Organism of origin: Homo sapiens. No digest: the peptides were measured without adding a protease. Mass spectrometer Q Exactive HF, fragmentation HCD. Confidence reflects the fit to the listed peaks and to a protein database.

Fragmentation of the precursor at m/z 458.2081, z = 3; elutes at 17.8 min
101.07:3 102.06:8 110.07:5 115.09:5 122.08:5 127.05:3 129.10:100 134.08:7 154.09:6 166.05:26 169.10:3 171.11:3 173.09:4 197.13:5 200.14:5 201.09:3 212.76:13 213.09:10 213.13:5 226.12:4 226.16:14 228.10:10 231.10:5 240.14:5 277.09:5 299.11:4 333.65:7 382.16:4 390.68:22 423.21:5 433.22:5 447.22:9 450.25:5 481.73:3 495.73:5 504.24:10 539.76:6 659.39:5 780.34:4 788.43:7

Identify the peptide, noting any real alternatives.
REHNENLNAEM(ox)
Chance of being right: 99%

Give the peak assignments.
E immonium: 102.06
H immonium: 110.07
y1: 166.05
y2-CH4SO: 231.10
y2-H2O: 277.09
b5++: 333.65
b6-NH3++: 382.16
b6++: 390.68
b3: 423.21
b7++: 447.22
b8-NH3++: 495.73
b8++: 504.24
b9++: 539.76
b6: 780.34